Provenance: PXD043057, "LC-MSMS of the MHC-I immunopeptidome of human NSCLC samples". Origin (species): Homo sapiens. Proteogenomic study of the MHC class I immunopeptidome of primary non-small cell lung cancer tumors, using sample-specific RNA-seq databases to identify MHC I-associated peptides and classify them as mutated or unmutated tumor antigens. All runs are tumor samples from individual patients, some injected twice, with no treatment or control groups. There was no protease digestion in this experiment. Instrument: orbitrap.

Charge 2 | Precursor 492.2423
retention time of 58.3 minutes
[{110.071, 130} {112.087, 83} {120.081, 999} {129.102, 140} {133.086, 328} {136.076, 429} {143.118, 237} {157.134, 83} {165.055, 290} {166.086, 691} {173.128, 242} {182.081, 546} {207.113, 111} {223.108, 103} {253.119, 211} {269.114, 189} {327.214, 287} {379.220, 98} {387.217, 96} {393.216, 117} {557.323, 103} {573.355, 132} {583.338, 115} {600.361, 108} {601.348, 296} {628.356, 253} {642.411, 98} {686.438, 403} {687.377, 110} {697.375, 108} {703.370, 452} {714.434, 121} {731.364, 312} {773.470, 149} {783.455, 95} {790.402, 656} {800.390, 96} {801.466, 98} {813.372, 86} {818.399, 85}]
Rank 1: AVRPFGCSF [high]
Monoisotopic mass: 982.4695 Da | Matched intensity: 49% | Bonds covered: 5 of 8 | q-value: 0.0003 | From protein: Proteasome subunit alpha type-3 (PSMA3, P25788) | Residues: 128-136 | Order not shown by the fragments: A1-V2, P4-G6
Fragment ions: 120.081: F immonium | 166.086: y1 | 790.402: a8 | 703.370: a7 | 731.364: b7 | 327.214: b3 | 628.356: b6 | 143.118: a2 | 253.119: y2 | 600.361: a6 | 800.390: b8-H2O | 813.372: y7 | 818.399: b8 | 112.087: R-NH3 immonium